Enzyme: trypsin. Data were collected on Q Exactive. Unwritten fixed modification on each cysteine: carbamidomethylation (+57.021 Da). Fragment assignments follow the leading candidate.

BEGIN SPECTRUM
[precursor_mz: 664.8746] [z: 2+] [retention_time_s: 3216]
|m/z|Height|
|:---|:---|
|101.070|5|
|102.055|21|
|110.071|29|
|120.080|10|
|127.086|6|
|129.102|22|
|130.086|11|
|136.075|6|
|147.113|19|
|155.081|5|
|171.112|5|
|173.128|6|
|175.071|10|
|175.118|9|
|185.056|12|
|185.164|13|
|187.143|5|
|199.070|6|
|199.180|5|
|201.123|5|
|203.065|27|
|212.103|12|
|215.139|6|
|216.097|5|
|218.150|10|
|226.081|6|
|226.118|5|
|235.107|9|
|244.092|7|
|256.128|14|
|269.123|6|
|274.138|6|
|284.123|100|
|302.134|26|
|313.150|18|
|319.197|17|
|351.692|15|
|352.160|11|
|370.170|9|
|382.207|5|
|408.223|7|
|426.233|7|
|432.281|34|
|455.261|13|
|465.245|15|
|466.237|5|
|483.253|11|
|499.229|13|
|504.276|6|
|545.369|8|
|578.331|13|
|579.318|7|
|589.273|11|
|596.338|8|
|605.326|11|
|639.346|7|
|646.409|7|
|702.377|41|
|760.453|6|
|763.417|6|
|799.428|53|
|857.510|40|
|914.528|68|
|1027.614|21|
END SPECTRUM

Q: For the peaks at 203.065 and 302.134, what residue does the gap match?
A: The step is 99.069; valine (V) has residue mass 99.068 and matches it.

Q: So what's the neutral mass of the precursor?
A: With 1.00728 as the proton mass, (m/z − 1.00728) × 2 = 1327.735 Da.

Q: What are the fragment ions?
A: 127.09 -> internal GP-CO; 129.10 -> y1-H2O; 130.09 -> y1-NH3; 147.11 -> y1; 155.08 -> internal GP; 171.11 -> internal IG; 175.07 -> a2; 185.06 -> b2-H2O; 187.14 -> internal TI-CO; 201.12 -> y2-NH3; 203.07 -> b2; 212.10 -> internal PN; 215.14 -> internal TI; 216.10 -> internal NT; 218.15 -> y2; 269.12 -> internal GPN; 274.14 -> a3; 284.12 -> b3-H2O; 302.13 -> b3; 313.15 -> internal PNT; 319.20 -> y3; 370.17 -> internal GPNT; 382.21 -> internal IGPN; 426.23 -> internal PNTI; 432.28 -> y4; 545.37 -> y5; 646.41 -> y6; 760.45 -> y7; 857.51 -> y8; 914.53 -> y9; 1027.61 -> y10

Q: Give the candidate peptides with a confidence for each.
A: DSVIGPNTIITAK
Match probability: 99%
Probable co-eluting peptide: DFVHFDDTSEPPTETVR, 3+, precursor 664.64. Ions: 175.12 -> y1; 499.23 -> b4; 504.28 -> y4; 605.33 -> y5; 702.38 -> y6; 799.43 -> y7